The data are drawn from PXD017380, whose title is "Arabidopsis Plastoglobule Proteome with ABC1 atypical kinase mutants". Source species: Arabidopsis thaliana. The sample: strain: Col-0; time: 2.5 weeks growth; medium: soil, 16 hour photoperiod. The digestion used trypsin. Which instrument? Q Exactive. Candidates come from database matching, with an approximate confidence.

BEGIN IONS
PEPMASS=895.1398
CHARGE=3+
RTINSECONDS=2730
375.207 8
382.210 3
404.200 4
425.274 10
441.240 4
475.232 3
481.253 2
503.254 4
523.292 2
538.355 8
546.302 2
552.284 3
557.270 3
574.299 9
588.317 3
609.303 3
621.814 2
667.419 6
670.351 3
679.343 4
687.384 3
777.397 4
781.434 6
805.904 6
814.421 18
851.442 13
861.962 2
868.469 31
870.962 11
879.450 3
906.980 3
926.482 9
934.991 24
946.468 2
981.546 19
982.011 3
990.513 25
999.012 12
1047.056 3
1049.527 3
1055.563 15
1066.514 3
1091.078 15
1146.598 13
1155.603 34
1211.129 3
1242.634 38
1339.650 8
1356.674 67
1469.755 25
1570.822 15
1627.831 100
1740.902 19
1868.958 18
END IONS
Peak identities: [(1627.831, "y14"), (1356.674, "y11"), (1242.634, "y10"), (1155.603, "y9"), (868.469, "y7"), (990.513, "y18-NH3^2"), (1469.755, "y12"), (934.991, "y17^2"), (1740.902, "y15"), (981.546, "y8"), (1868.958, "y17"), (814.421, "y14^2"), (1091.078, "y20^2"), (1570.822, "y13"), (1055.563, "y19^2"), (1146.598, "y21-NH3^2"), (851.442, "y7-NH3"), (999.012, "y18^2"), (870.962, "y15^2"), (926.482, "b9-NH3"), (574.299, "b5"), (1339.650, "y11-NH3"), (538.355, "y4"), (375.207, "b3"), (781.434, "y6"), (805.904, "y14-NH3^2"), (503.254, "b4"), (777.397, "y13-NH3^2"), (1047.056, "y19-NH3^2"), (687.384, "b6"), (382.210, "y6-H2O^2"), (475.232, "FQQA internal"), (557.270, "b5-NH3"), (670.351, "b6-NH3"), (546.302, "a5"), (861.962, "y15-H2O^2"), (621.814, "y10^2")]
Candidate: VFQQALQGAIGTLNSC(+71.04)LSNELHLR
Conf.: probable
Modified residues: propionamide on C16 | Calculated mass: 2682.3912 Da | Precursor error: +2.4 ppm | Explained intensity: 91% | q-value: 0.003 | Protein match: ATP synthase subunit b, chloroplastic (atpF, P56759) | Position in protein: 144-167 | Taxon: Arabidopsis thaliana | Order not shown by the fragments: V1-Q3, G8-A9, N19-E20, L21-R24